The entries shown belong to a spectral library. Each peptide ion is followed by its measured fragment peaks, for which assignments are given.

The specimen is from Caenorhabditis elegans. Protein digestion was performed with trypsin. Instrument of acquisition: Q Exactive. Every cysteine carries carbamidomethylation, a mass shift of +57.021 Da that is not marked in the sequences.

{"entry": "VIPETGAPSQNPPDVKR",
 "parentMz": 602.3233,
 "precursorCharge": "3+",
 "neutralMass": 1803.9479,
 "msms": [[129.102,7],[175.119,8,"y1"],[185.165,48,"a2"],[199.108,22,"internal PE-CO"],[207.113,6],[213.159,15,"b2"],[227.103,42,"internal PE"],[295.138,5],[310.139,8,"internal PPD"],[328.149,14,"internal PET"],[356.211,65,"y6++"],[402.281,8,"y3"],[427.192,14,"internal PSQN"],[428.211,17],[438.198,7],[450.734,16],[456.207,46,"internal PETGA"],[508.248,6],[525.932,19],[531.607,31,"y15+++"],[553.261,6,"internal PETGAP"],[560.792,18,"y10-NH3++"],[569.302,38,"y10++"],[572.774,11],[604.823,8,"y11++"],[614.363,36,"y5"],[633.334,15,"y12++"],[646.305,15],[683.859,34,"y13++"],[689.822,29],[711.415,100,"y6"],[745.831,5],[748.378,6,"y14++"],[768.351,7],[796.903,57,"y15++"],[825.463,26,"y7"],[882.390,13],[909.398,7],[918.424,5],[1137.604,45,"y10"]]}
ID confidence: confident

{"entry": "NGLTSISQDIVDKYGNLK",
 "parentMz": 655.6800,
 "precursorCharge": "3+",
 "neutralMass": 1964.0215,
 "msms": [[136.075,28,"imm. Y"],[147.112,22,"y1"],[172.071,49,"b2"],[210.025,60],[219.116,25],[227.175,24],[230.113,25],[242.149,37],[251.122,38],[279.116,30],[285.156,47,"b3"],[305.182,24],[313.187,10],[412.257,11],[431.258,12,"y4"],[435.754,13],[444.170,26],[452.250,36],[517.294,11],[525.338,13],[563.325,12],[594.324,12,"y5"],[690.357,62,"y12++"],[693.391,28],[720.354,12],[746.901,24,"y13++"],[790.423,33,"y14++"],[822.432,71],[837.444,32,"y7"],[840.945,59,"y15++"],[841.448,67,"y15++ isotope"],[870.505,100],[936.510,28,"y8"],[1062.612,18],[1063.595,22],[1065.546,58],[1099.605,11],[1164.621,29,"y10"],[1179.579,11],[1180.596,23]]}
ID confidence: confident